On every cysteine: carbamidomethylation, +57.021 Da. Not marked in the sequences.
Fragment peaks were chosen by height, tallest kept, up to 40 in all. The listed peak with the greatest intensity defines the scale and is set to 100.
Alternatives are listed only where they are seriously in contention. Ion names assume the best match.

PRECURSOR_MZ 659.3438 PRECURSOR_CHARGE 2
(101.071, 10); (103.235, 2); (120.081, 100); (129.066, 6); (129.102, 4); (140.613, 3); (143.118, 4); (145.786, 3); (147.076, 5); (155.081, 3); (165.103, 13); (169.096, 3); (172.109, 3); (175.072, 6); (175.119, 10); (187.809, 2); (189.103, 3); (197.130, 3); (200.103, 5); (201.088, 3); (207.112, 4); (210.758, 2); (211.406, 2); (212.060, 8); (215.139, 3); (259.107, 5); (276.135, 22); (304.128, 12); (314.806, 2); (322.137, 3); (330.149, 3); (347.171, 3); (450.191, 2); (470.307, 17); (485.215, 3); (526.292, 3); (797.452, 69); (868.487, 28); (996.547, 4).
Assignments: [(120.081, "immonium F"), (797.452, "y7"), (868.487, "y8"), (276.135, "FQ internal"), (470.307, "y4"), (304.128, "b3-H2O"), (101.071, "immonium Q"), (175.119, "y1"), (175.072, "b2"), (147.076, "a2"), (200.103, "QA internal"), (996.547, "y9"), (172.109, "QA-CO internal"), (322.137, "b3"), (169.096, "AP internal"), (197.130, "PV internal"), (347.171, "FQA internal")]
Candidate peptides: {"SSFQAPTEPVVR": "secure, 99%"}
Elemental formula: C58H92N16O19; Precursor error: +0.4 ppm; Explained intensity: 78%; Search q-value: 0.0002; Taxon: Cupriavidus necator; Residues the ladder does not order: P6-E8, P9-V11

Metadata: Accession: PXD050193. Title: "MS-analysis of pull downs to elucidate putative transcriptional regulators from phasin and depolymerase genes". Derived from Cupriavidus necator H16. Sample details: strain: Re2058/pCB113 (derived from H16); material: promoter pull-down eluate from crude protein extract; medium: mineral salts medium with canola oil and urea; treatment: promoter DNA pull-down. Proteolysis: trypsin. Mass spectrometer used: Q Exactive HF. Processing: isotope clusters collapsed and converted to charge 1; other peaks left as measured.